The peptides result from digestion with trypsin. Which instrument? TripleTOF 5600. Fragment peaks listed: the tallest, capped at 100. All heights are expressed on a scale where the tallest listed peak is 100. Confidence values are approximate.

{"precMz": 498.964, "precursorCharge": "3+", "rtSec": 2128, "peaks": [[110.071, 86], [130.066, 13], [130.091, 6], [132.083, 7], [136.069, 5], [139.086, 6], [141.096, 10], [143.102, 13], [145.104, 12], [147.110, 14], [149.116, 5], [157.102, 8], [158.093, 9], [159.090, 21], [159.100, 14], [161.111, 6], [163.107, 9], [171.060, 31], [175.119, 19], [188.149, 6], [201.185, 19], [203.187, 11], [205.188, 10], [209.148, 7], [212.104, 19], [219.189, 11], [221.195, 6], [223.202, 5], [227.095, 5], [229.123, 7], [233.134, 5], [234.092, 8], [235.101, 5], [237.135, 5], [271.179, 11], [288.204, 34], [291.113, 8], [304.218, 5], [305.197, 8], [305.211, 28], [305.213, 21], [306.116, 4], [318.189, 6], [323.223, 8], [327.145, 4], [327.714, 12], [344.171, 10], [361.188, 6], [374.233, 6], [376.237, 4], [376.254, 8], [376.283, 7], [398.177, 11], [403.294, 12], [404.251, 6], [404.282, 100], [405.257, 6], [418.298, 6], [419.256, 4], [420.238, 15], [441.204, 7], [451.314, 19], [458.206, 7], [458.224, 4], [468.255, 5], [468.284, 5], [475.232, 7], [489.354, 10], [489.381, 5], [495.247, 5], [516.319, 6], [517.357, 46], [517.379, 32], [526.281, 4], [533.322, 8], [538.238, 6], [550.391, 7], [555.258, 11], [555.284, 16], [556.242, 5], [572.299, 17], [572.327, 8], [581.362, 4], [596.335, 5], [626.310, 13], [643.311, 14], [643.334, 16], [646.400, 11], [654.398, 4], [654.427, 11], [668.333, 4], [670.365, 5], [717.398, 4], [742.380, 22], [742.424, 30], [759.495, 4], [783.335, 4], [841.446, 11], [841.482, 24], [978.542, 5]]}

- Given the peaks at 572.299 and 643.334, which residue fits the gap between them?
  With a residue mass of 71.037, alanine (A) matches the gap of 71.035.

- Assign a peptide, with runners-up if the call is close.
  1. [iTRAQ8plex]-VLHVVAPNWR | very strong

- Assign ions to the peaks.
  175.119 y1 | 475.232 y3 | 572.299 y4 | 643.334 y5 | 841.482 y7 | 978.542 y8 | 404.282 b1 | 517.357 b2 | 654.427 b3 | 327.714 b3 2+ | 158.093 y1-NH3 | 344.171 y2-NH3 | 458.206 y3-NH3 | 555.258 y4-NH3 | 626.310 y5-NH3 | 376.283 a1 | 110.071 immonium H | 159.090 immonium W | 305.213 tag ion

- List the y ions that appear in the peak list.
  y1, y3, y4, y5, y7 and y8.